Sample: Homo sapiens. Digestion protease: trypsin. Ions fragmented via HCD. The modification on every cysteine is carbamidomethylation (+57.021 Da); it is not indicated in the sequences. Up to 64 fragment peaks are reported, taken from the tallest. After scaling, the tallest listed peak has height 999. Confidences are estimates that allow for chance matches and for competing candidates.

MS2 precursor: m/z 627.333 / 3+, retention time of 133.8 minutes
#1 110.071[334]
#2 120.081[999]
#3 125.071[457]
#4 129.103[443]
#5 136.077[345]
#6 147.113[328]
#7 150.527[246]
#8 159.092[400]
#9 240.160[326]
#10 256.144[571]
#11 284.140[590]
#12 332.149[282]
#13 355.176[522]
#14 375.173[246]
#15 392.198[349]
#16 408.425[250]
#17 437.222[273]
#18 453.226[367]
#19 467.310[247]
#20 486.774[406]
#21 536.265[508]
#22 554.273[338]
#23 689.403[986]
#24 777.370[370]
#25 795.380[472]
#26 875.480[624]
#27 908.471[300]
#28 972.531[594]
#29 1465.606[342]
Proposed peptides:
1. PAFHTPSGIPWALLNMK: almost certain, 99%
Mods: none
Molecular formula: C89H134N22O21S
Calculated mass: 1878.9815 Da
Backbone bonds with an ion: 8 of 16
Source protein: Mannosyl-oligosaccharide 1,2-alpha-mannosidase IA (MAN1A1, P33908)
Order taken from the database: P1-H4, P6-G8, A12-L14, N15-M16
Identified fragments: 110.071 -> immonium H; 120.081 -> immonium F; 129.103 -> y1-18; 147.113 -> y1; 159.092 -> immonium W; 256.144 -> int. PW-28; 284.140 -> int. PW; 355.176 -> int. PWA; 375.173 -> y3-17; 392.198 -> y3; 453.226 -> b4; 486.774 -> y8^2; 536.265 -> b5-18; 554.273 -> b5; 689.403 -> y6; 777.370 -> b8-18; 795.380 -> b8; 875.480 -> y7; 908.471 -> b9; 972.531 -> y8